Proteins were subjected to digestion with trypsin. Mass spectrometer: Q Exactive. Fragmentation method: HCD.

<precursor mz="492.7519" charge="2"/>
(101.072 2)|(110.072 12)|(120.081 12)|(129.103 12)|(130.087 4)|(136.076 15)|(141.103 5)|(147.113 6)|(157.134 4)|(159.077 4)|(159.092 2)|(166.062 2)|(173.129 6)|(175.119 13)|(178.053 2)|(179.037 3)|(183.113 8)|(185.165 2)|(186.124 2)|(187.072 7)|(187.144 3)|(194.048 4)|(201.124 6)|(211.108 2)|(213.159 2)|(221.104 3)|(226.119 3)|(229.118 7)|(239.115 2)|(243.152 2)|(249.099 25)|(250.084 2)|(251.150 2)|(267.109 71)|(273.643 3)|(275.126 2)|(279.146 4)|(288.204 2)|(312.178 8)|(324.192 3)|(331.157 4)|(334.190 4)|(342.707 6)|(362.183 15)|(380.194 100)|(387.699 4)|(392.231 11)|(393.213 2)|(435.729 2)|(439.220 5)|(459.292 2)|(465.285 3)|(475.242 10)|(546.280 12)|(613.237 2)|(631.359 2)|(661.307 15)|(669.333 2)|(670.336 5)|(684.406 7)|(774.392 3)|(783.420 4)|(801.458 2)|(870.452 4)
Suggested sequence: [Gln->pyro-Glu]-QVLDAYHR
Certainty: confident, 99%
Next best: n/a
PTMs: cyclisation to pyroglutamate on the N-terminus
Chemical formula: C44H65N13O13
Calculated mass: 983.4825 Da
Error: +6.9 ppm
Cleavages seen: 6 of 7
Order not fixed by the main ion series: Q1-V2
Fragment assignments: 175.119 is y1, 312.178 is y2, 475.242 is y3, 546.280 is y4, 273.643 is y4^2+, 661.307 is y5, 331.157 is y5^2+, 774.392 is y6, 387.699 is y6^2+, 211.108 is b2, 324.192 is b3, 439.220 is b4, 183.113 is a2, 101.072 is Imm-Q, 110.072 is Imm-H, 136.076 is Imm-Y